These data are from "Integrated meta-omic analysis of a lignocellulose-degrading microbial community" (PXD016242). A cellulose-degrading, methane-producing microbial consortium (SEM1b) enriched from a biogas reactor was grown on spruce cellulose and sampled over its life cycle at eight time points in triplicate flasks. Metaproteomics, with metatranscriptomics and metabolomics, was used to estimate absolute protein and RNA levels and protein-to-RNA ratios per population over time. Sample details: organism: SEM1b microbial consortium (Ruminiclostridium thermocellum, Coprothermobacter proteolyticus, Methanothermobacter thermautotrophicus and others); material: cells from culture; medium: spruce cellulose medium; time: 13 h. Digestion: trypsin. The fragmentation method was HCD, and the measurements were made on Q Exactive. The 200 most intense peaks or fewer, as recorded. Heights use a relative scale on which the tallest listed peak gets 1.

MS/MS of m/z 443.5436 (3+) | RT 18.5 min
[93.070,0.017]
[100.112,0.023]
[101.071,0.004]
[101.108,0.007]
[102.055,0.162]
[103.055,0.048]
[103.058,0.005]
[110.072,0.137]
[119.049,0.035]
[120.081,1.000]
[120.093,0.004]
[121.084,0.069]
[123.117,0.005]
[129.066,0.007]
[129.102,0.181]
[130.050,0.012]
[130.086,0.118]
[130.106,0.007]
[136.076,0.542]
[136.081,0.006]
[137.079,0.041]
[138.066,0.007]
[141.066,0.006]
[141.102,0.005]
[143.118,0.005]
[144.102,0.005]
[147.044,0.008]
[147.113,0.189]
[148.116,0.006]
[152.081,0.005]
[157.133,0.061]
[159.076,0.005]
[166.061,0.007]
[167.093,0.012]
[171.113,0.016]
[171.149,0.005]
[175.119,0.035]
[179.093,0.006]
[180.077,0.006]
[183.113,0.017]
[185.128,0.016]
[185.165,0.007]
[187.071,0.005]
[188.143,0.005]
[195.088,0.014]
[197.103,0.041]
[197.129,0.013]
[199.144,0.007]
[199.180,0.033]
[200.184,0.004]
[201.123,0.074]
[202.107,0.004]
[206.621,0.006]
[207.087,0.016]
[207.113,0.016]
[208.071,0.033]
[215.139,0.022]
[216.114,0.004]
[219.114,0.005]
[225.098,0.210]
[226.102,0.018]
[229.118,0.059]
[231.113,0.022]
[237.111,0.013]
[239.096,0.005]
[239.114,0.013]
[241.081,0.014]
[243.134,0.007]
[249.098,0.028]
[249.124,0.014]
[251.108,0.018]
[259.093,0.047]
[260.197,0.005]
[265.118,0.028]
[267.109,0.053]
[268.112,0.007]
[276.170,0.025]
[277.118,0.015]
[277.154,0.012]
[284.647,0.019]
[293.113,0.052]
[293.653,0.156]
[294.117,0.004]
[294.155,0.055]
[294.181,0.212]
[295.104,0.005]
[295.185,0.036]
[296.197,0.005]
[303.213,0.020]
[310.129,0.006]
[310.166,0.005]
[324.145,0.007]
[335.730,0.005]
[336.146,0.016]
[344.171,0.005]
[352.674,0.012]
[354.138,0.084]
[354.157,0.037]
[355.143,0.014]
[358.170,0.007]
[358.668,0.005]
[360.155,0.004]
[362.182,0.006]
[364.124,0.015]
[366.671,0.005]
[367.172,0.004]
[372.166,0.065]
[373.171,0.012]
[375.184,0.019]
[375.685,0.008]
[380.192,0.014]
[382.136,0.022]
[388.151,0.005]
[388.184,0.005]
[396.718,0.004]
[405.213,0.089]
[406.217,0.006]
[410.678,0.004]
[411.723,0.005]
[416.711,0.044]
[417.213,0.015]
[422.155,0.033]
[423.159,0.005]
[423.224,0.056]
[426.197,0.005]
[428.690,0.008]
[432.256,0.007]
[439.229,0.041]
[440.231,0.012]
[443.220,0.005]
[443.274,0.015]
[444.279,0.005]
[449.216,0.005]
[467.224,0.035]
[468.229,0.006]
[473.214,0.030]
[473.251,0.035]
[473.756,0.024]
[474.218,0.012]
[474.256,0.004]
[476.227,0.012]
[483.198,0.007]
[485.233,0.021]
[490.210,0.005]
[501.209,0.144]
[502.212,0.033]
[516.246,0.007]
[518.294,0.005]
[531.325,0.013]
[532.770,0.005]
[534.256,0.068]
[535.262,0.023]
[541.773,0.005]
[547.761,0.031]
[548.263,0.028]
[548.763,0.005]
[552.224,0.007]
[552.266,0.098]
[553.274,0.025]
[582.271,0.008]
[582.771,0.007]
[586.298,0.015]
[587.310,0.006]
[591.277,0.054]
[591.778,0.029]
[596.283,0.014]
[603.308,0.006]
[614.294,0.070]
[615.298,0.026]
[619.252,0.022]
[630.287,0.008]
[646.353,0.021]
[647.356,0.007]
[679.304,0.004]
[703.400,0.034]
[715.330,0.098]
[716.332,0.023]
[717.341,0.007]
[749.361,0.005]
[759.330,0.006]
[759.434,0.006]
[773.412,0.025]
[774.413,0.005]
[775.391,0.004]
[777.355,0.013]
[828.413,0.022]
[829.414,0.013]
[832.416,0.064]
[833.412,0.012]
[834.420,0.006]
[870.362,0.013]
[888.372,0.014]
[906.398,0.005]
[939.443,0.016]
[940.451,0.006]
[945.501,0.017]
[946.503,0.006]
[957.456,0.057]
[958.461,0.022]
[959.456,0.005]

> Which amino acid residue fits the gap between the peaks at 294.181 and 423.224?
The distance between the peaks is 129.043, which fits the residue mass of glutamate (E), 129.043.

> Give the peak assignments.
101.108 → immonium K
102.055 → immonium E
103.058 → immonium E+i
110.072 → immonium H
120.081 → immonium F
121.084 → immonium F+i
129.102 → y1-H2O
130.086 → y1-NH3
130.106 → y1-H2O+i
136.076 → immonium Y
137.079 → immonium Y+i
147.113 → y1
148.116 → y1+i
197.103 → int(SH-CO)
207.087 → int(SH-H2O)
207.113 → a2
215.139 → int(EI-CO)
225.098 → int(SH)
226.102 → int(SH)+i
239.114 → int(HE-CO)
241.081 → int(EE-H2O)
243.134 → int(EI)
249.098 → int(HE-H2O)
249.124 → int(EF-CO)
251.108 → b4(2+)
259.093 → int(EE)
265.118 → int(YE-CO)
267.109 → int(HE)
268.112 → int(HE)+i
276.170 → y2-H2O
277.118 → int(EF)
277.154 → y2-NH3
293.113 → int(YE)
294.117 → int(YE)+i
294.181 → y2
295.185 → y2+i
344.171 → a3
354.138 → int(SHE)
354.157 → b3-H2O
355.143 → int(SHE)+i
358.170 → y5(2+)
358.668 → y5(2+)+i
362.182 → int(HEI-H2O)
372.166 → b3
373.171 → b3+i
380.192 → int(HEI)
405.213 → y3-H2O
406.217 → y3-H2O+i
422.155 → int(YEE)
423.159 → int(YEE)+i
423.224 → y3
467.224 → int(SHEI)
468.229 → int(SHEI)+i
473.214 → a4
474.218 → a4+i
483.198 → b4-H2O
501.209 → b4
502.212 → b4+i
534.256 → y4-H2O
535.262 → y4-H2O+i
547.761 → y8(2+)
548.263 → y8(2+)+i
548.763 → y8(2+)+2i
552.266 → y4
553.274 → y4+i
582.271 → y9-H2O(2+)
582.771 → y9-H2O(2+)+i
586.298 → a5
591.277 → y9(2+)
591.778 → y9(2+)+i
596.283 → b5-H2O
614.294 → b5
615.298 → b5+i
715.330 → y5
716.332 → y5+i
717.341 → y5+2i
749.361 → a6
777.355 → b6
828.413 → y6
829.414 → y6+i
906.398 → b7
939.443 → y7-H2O
940.451 → y7-H2O+i
957.456 → y7
958.461 → y7+i

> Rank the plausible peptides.
FSHEIYEEFK, 99%